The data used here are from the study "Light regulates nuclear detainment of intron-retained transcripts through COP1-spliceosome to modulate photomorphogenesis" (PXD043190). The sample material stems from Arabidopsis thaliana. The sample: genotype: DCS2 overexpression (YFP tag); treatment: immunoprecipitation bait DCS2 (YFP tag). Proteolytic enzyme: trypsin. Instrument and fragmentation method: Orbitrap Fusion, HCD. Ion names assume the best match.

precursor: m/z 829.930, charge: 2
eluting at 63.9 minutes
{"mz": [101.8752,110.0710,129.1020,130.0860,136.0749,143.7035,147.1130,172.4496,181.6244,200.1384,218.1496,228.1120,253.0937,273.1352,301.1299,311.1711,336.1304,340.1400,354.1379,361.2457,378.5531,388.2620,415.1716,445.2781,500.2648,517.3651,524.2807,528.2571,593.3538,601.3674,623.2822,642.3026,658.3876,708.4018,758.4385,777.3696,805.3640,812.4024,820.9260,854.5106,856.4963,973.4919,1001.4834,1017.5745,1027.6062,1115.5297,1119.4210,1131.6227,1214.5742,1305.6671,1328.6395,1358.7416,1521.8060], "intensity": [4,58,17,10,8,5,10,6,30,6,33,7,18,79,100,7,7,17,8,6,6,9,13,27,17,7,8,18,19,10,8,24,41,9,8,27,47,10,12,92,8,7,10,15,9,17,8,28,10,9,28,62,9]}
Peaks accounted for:
m/z 147.1130: y1 +K
m/z 218.1496: y2 +A
m/z 445.2781: y5 +GGI
m/z 601.3674: y7 +GV
m/z 658.3876: y8 +G
m/z 854.5106: y10 +PV
m/z 1017.5745: y11 +Y
m/z 1131.6227: y12 +N
m/z 1358.7416: y15 +GGI
m/z 1521.8060: y16 +Y
m/z 301.1299: b2 +HY
m/z 415.1716: b4 +GG
m/z 528.2571: b5 +I
m/z 642.3026: b6 +N
m/z 805.3640: b7 +Y
m/z 1001.4834: b9 +PV
m/z 1115.5297: b11 +GG
m/z 1328.6395: b14 +VGG
m/z 129.1020: y1-18
m/z 130.0860: y1-17
m/z 200.1384: y2-18
m/z 340.1400: b3-18
m/z 273.1352: a2
m/z 500.2648: a5
m/z 777.3696: a7
m/z 973.4919: a9
m/z 820.9260: precursor-18^2
m/z 311.1711: int(PVGG)
m/z 110.0710: immonium H
m/z 136.0749: immonium Y
Top hit: HYGGINYPVGGVGGIAK (99%)
Formula: C76H115N21O21
Calculated mass: 1657.8576 Da
Share of listed intensity explained: 80%
Backbone bonds with an ion: 13 of 16